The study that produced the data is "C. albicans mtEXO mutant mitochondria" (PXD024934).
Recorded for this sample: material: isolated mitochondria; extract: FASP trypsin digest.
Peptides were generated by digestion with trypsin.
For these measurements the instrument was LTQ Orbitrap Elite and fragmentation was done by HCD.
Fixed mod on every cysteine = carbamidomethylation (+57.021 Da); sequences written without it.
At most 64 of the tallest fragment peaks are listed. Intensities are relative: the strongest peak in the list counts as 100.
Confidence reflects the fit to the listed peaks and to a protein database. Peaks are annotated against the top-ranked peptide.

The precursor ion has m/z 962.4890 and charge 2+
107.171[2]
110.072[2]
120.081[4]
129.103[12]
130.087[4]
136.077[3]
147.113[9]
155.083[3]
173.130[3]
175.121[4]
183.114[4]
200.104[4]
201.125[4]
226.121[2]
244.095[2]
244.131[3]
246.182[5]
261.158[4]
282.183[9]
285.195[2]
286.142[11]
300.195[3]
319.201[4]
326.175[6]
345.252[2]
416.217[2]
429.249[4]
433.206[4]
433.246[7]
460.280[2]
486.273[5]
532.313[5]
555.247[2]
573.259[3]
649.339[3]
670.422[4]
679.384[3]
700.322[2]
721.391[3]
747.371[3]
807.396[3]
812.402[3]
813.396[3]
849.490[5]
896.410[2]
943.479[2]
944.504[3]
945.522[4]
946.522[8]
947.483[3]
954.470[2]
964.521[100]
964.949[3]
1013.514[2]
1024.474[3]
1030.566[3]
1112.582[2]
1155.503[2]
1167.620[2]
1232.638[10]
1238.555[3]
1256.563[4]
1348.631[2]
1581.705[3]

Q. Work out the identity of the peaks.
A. y1 = 147.11 | y2 = 261.16 | y4 = 429.25 | y5 = 486.27 | y6 = 649.34 | y7 = 812.40 | y12 = 1348.63 | b2 = 201.13 | b3 = 300.20 | b9 = 1013.51 | b10 = 1112.58 | y1-H2O = 129.10 | y1-NH3 = 130.09 | y2-NH3 = 244.13 | b2-H2O = 183.11 | b3-H2O = 282.18 | a2 = 173.13 | internal GPA = 226.12 | imm(H) = 110.07 | imm(Y) = 136.08

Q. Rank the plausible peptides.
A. VTVLYDGHQVYYGPANK
Certainty: 0.99

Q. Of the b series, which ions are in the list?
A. b2, b3, b9 and b10.

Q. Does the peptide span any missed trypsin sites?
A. None were missed.

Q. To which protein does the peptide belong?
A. ATP-binding cassette transporter (SNQ2, A0A1D8PQ95), residues 361 to 377.